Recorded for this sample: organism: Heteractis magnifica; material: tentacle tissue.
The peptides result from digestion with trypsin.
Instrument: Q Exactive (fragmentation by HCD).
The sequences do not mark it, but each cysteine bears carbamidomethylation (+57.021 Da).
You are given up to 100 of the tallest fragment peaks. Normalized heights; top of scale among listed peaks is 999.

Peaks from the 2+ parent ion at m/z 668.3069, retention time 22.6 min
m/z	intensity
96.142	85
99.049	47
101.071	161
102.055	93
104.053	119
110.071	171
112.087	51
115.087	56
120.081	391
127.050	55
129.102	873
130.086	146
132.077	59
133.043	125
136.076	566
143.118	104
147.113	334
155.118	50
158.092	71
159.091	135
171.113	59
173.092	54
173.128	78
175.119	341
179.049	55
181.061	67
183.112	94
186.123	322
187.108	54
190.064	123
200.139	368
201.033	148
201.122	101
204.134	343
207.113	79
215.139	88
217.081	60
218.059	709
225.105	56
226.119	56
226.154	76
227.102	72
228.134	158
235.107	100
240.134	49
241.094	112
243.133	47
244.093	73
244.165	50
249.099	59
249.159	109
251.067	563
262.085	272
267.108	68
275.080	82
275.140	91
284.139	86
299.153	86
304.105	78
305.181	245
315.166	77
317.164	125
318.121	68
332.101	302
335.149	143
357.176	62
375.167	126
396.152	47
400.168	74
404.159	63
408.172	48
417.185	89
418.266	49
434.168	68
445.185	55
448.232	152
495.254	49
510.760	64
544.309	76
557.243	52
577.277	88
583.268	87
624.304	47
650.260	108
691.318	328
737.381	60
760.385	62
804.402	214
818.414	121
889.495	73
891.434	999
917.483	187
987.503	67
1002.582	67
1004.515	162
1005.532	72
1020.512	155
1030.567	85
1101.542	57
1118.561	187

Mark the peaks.
175.119 y1+, 335.149 y2+, 448.232 y3+, 577.277 y4+, 691.318 y5+, 804.402 y6+, 891.434 y7+, 1004.515 y8+, 1118.561 y9+, 218.059 b2+, 332.101 b3+, 445.185 b4+, 158.092 y1-NH3+, 318.121 y2-NH3+, 1101.542 y9-NH3+, 190.064 a2+, 304.105 a3+, 315.166 int. NIS, 357.176 int. INE, 102.055 imm E, 112.087 imm R-NH3, 133.043 imm C(cam)

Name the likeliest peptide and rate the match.
GCNISINEICR (prob. 90%)

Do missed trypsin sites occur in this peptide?
Count: 0.

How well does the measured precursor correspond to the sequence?
By calculation the m/z is 668.3108, which means an error of -5.9 ppm.

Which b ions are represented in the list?
b2, b3 and b4.

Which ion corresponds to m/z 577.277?
Peak at m/z 577.277, assigned y4+: the last 4 residues (EICR), charge 1+.